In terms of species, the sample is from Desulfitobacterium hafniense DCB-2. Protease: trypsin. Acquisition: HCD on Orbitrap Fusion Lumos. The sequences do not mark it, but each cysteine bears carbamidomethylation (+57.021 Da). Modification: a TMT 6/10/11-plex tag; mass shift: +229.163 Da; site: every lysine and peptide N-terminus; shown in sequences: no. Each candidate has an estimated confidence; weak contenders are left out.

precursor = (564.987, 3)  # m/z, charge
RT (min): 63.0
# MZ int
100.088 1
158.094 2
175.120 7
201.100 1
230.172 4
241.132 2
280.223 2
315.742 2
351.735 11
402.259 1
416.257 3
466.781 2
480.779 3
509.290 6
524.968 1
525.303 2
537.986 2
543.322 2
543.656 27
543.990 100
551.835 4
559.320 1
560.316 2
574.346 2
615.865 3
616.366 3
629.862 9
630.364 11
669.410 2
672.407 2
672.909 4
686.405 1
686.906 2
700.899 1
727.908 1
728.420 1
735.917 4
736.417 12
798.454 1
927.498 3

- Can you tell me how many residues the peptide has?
  10 residues.

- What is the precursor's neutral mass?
  In daltons, 1691.939, from (m/z − 1.00728) × 3.

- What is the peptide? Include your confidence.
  {"KDEEGLQIM[+15.9949]R": "99%"}

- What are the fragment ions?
  * 158.094 = y1-17
* 175.120 = y1
* 230.172 = cleaved tag
* 351.735 = b2^2+
* 416.257 = b3^2+
* 480.779 = b4^2+
* 509.290 = b5^2+
* 543.656 = precursor-64^3+
* 629.862 = b7^2+
* 630.364 = b7^2+ 13C
* 669.410 = y6-64
* 686.405 = b8^2+
* 686.906 = b8^2+ 13C
* 798.454 = y7-64
* 927.498 = y8-64

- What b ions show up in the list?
  b2, b3, b4, b5, b7 and b8.

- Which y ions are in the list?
  y1.

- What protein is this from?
  NADPH-dependent FMN reductase (Dhaf_2588, B8FVA6), residues 165 to 174.

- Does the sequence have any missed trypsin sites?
  1 missed: after K1.